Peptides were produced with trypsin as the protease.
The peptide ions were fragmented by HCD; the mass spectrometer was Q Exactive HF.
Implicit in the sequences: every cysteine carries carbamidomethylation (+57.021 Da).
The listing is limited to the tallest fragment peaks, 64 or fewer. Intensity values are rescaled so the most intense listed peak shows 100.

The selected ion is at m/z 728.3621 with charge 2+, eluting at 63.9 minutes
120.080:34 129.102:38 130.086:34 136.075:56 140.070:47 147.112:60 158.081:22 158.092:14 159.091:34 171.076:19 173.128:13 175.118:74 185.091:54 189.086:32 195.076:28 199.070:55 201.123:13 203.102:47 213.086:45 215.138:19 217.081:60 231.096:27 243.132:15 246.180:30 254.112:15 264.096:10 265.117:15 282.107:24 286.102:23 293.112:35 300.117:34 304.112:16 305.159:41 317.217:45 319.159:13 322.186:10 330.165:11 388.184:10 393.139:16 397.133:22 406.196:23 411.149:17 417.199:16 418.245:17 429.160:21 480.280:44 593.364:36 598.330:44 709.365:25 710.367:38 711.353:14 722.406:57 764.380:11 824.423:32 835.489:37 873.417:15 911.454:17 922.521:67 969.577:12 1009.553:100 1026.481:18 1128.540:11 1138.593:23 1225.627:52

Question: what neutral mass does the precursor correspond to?
1454.710 Da, i.e. (m/z − 1.00728) × 2.

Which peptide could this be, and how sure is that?
ETSESSLELYAVK (99%)

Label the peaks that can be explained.
147.11 -> y1, 246.18 -> y2, 317.22 -> y3, 480.28 -> y4, 593.36 -> y5, 722.41 -> y6, 835.49 -> y7, 418.25 -> y7²⁺, 922.52 -> y8, 1009.55 -> y9, 1138.59 -> y10, 1225.63 -> y11, 231.10 -> b2, 129.10 -> y1-H2O, 130.09 -> y1-NH3, 213.09 -> b2-H2O, 300.12 -> b3-H2O, 429.16 -> b4-H2O, 203.10 -> a2, 171.08 -> int. TS-H2O, 173.13 -> int. SL-CO, 189.09 -> int. TS, 199.07 -> int. SE-H2O, 201.12 -> int. SL, 215.14 -> int. LE-CO, 217.08 -> int. SE, 243.13 -> int. LE, 286.10 -> int. SES-H2O, 304.11 -> int. SES, 330.17 -> int. SLE, 388.18 -> int. ELY-H2O, 406.20 -> int. ELY, 417.20 -> int. ESSL, 136.08 -> imm Y

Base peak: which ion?
The peak at m/z 1009.553 is assigned to y9, which represents the last 9 residues (SSLELYAVK), charge 1+.